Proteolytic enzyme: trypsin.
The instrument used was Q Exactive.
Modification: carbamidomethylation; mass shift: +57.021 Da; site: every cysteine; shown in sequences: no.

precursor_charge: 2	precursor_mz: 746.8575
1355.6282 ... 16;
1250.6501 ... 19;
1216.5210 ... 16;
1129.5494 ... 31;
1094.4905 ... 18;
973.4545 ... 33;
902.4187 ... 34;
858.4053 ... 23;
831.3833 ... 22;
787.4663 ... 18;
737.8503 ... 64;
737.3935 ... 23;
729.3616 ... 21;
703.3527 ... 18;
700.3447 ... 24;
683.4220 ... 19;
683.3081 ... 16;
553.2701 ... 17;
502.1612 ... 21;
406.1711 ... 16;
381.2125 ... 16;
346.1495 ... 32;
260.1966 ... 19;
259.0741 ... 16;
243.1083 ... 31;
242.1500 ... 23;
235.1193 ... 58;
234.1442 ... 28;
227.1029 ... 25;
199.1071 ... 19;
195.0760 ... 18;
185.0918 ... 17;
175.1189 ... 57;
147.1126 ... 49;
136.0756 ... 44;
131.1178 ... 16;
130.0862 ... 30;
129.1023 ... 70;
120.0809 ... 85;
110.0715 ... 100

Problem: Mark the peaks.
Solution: 147.11 (y1), 234.14 (y2), 381.21 (y3), 858.41 (y7), 1129.55 (y10), 235.12 (b2), 129.10 (y1-18), 130.09 (y1-17), 346.15 (b3-18), 1094.49 (b10-18), 737.85 (precursor-18^2), 199.11 (internal-PE-28), 227.10 (internal-PE), 110.07 (H immonium), 120.08 (F immonium)

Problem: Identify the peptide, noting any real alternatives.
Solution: HPEATVNFSEFSK (very high, 99%)

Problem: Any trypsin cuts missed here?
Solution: No.

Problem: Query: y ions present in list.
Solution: y1, y2, y3, y7 and y10.